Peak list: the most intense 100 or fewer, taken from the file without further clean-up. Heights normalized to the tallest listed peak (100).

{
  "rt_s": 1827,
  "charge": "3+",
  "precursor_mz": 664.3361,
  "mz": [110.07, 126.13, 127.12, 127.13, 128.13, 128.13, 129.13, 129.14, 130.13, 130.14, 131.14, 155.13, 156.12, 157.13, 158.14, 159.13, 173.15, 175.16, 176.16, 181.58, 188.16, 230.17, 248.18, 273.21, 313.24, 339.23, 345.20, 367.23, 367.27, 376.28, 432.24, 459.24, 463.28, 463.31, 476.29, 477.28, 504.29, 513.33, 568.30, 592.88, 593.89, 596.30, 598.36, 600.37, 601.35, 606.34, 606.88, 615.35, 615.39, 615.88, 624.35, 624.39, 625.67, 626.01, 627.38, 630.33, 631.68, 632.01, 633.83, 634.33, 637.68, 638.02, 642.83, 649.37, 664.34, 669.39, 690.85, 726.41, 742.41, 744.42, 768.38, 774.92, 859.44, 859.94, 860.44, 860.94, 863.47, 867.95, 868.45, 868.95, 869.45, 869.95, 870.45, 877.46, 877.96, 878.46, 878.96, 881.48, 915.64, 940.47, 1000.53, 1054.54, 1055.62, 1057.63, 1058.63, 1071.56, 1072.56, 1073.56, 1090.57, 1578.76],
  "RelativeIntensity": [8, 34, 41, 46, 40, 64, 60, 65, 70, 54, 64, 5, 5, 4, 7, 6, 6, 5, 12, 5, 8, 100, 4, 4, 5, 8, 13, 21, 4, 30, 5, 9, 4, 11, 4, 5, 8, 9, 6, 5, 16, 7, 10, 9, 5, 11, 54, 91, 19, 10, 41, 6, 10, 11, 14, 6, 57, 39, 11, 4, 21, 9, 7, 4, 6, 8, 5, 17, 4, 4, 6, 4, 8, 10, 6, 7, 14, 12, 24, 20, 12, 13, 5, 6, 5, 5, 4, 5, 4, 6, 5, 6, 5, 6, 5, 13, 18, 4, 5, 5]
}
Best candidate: [TMT6plex]-DNHK[TMT6plex]S[Phospho]EDNHK[TMT6plex]
Conf.: 0.99
Modified residues: a TMT 6/10/11-plex tag on the N-terminus, a TMT 6/10/11-plex tag on K4, phosphorylation on S5 and a TMT 6/10/11-plex tag on K10
Molecular formula: C72[13C]12H135N21[15N]3O29P
Calculated monoisotopic mass: 1989.9878 Da
Mass error: -0.7 ppm
Intensity explained: 54%
Cleavages seen: 8 of 9
Protein: Protein CINCH (PF3D7_0407800, Q9U0K8)
Protein's organism: Plasmodium falciparum
Precursor neutral mass: 1989.986 Da
Matched peaks: 110.07 = Imm-H, 126.13 = reporter, 127.12 = reporter, 127.13 = reporter, 128.13 = reporter, 128.13 = reporter, 129.13 = reporter, 129.14 = reporter, 130.13 = reporter, 130.14 = reporter, 131.14 = reporter, 230.17 = whole tag, 345.20 = b1, 376.28 = y1, 459.24 = b2, 477.28 = b4++, 513.33 = y2, 568.30 = a3, 596.30 = b3, 627.38 = y3, 631.68 = precursor-H3PO4+++, 632.01 = precursor-H3PO4+++ iso1, 633.83 = b7-H3PO4++, 634.33 = b7-H3PO4++ iso1, 649.37 = y7-H3PO4++, 664.34 = precursor+++, 690.85 = b8-H3PO4++, 742.41 = y4, 774.92 = y9-H3PO4++, 940.47 = y6-H3PO4

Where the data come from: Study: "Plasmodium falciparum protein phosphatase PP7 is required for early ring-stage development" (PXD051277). The sample was obtained from Plasmodium falciparum 3D7. The protein sample was treated with trypsin for digestion. Instrument used: Orbitrap Eclipse. Fragmentation used: HCD.